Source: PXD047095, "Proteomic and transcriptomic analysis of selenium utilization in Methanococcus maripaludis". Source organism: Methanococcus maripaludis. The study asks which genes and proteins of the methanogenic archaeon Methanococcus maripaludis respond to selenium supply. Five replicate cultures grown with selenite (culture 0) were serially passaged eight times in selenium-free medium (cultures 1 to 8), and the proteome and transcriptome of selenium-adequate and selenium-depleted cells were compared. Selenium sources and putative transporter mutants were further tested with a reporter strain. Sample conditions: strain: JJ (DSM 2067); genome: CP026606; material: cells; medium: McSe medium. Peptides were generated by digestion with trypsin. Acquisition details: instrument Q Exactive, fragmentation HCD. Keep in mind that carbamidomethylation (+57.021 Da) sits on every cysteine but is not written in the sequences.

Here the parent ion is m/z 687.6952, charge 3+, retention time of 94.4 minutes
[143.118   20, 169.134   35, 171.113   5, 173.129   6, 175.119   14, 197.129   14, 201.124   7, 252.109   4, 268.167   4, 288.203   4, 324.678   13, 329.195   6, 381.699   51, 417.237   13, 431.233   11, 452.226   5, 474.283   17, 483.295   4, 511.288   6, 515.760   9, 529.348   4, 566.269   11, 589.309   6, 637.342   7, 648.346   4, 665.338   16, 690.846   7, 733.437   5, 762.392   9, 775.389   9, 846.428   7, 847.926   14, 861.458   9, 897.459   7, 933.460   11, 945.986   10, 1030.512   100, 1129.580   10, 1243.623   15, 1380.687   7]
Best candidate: GLPVGSGIHNVPSAWDWLR (firm)
Modified residues: none
Calculated mass: 2060.0592 Da
Intensity explained: 66%
Cleavages seen: 15 of 18
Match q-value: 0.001
Protein match: Tetrahydromethanopterin S-methyltransferase subunit H (mtrH, Q6LWY7)
Position in protein: 220-238
Protein's organism: Methanococcus maripaludis
Measured neutral mass: 2060.064 Da
Cleavage: one end was not made by the enzyme
Order not fixed by the main ion series: G1-L2, G5-S6, G7-I8
What each peak is:
[143.118   20 a2, 169.134   35 PV-CO internal, 171.113   5 b2, 173.129   6 ?, 175.119   14 y1, 197.129   14 PV internal, 201.124   7 ?, 252.109   4 HN internal, 268.167   4 b3, 288.203   4 y2, 324.678   13 ?, 329.195   6 ?, 381.699   51 ?, 417.237   13 ?, 431.233   11 ?, 452.226   5 ?, 474.283   17 y3, 483.295   4 a6, 511.288   6 b6, 515.760   9 y8++, 529.348   4 ?, 566.269   11 ?, 589.309   6 y4, 637.342   7 ?, 648.346   4 ?, 665.338   16 ?, 690.846   7 y11++, 733.437   5 ?, 762.392   9 ?, 775.389   9 y5, 846.428   7 y6, 847.926   14 y15++, 861.458   9 ?, 897.459   7 y16++, 933.460   11 y7, 945.986   10 y17++, 1030.512   100 y8, 1129.580   10 y9, 1243.623   15 y10, 1380.687   7 y11]